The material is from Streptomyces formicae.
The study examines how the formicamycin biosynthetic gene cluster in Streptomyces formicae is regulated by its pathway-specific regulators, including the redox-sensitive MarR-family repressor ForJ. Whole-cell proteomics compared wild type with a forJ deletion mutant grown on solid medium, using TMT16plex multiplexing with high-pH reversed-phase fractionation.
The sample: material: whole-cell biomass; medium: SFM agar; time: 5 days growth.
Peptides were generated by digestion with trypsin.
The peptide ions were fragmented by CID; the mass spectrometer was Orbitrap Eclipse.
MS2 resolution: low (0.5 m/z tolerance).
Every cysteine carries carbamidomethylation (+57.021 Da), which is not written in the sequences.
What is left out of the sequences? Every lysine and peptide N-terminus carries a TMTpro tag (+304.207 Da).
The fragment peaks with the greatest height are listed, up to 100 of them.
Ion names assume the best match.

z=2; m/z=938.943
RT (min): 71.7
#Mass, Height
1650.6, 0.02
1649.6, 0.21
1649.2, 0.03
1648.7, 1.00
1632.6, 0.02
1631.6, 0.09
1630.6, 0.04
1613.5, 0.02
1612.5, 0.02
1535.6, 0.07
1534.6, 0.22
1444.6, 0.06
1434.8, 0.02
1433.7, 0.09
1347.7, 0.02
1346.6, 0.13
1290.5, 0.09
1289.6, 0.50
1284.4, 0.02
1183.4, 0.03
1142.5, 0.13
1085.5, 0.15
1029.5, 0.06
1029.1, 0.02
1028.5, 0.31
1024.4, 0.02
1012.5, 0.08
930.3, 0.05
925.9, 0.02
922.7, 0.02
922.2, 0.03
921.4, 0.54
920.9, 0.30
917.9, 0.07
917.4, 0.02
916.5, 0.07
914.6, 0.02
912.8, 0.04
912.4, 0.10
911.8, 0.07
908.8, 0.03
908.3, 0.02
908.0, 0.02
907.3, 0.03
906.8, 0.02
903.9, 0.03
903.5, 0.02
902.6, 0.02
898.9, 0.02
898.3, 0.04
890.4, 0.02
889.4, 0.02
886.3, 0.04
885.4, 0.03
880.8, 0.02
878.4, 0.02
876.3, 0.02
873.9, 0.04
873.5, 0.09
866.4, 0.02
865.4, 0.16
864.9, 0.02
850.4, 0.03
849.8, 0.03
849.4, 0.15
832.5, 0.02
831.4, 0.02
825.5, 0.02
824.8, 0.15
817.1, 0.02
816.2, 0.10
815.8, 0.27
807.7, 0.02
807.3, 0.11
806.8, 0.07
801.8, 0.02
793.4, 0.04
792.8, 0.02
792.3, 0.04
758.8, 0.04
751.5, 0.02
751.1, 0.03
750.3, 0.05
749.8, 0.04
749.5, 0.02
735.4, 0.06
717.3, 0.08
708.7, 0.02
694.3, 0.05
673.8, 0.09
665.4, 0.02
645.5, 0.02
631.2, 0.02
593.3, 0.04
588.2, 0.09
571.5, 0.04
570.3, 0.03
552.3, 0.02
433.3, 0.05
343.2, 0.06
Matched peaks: y3 +NPL (343.2) | y6 +GST (588.2) | y7 +F (735.4) | y8 +G (792.3) | y9 +G (849.4) | y10 +Y (1012.5) | y14 (1444.6) | b1 +Q (433.3) | b2 +C (593.3) | b3 +T (694.3) | b5 +GN (865.4) | b6 +Y (1028.5) | b7 +G (1085.5) | b8 +G (1142.5) | b9 +F (1289.6) | b10 +G (1346.6) | b11 +S (1433.7) | b12 +T (1534.6) | b13 +N (1648.7) | y6-H2O (570.3) | y7-H2O (717.3) | y9-H2O (831.4) | b13-H2O (1630.6) | b13-NH3 (1631.6) | b5+i (866.4) | b9+i (1290.5) | b10+i (1347.7) | b11+i (1434.8) | b12+i (1535.6) | b13-NH3+i (1632.6)
Best match: QCTGNYGGFGSTNPL
Match probability: 0.99
PTMs: only the fixed ones
Elemental formula: C74[13C]7H122N20[15N]2O27S
Calculated monoisotopic mass: 1875.8746 Da
Explained intensity: 51%
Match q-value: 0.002
Peptide ends: one end was not made by the enzyme